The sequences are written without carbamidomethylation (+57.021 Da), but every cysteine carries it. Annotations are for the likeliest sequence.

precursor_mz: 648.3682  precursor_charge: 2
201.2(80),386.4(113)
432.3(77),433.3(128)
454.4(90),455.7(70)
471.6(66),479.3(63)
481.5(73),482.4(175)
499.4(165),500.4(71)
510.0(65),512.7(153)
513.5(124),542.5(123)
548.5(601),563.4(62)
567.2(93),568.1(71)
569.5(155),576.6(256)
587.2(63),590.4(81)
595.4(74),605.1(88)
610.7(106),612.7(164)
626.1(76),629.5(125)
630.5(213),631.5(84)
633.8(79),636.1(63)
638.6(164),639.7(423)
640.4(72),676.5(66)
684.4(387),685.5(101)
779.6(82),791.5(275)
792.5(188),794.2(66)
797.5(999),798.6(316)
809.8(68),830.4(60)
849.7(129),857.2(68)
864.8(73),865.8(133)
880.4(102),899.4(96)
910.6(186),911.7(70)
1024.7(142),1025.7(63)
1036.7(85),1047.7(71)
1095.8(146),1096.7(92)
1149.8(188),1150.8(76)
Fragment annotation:
432.3  y4
569.5  y5
684.4  y6
797.5  y7
910.6  y8
1024.7  y9
1095.8  y10
548.5  y10++
605.1  y11++
201.2  b2
386.4  b4
499.4  b5
1036.7  b10
1149.8  b11
481.5  b5-H2O
482.4  b5-NH3
595.4  b6-NH3
639.7  p-H2O++
500.4  b5 isotope
685.5  y6 isotope
798.6  y7 isotope
911.7  y8 isotope
1025.7  y9 isotope
1096.7  y10 isotope
1150.8  b11 isotope
Proposed sequence: SLANIIDHTALK
Conf.: near certain
Not ruled out: -
Monoisotopic mass: 1294.7245 Da
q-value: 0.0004
Organism: Bacillus subtilis
Neutral mass: 1294.722 Da

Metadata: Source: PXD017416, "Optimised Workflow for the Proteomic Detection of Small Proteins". Sampled organism(s): Bacillus subtilis subsp. subtilis str. 168. The sample: strain: 168 trp+; material: cells (intracellular proteins); extract: Lys-C digest; method: LTQ Orbitrap Elite, CID. Fragmentation | CID. The fragment scans are low resolution (about ±0.5 m/z).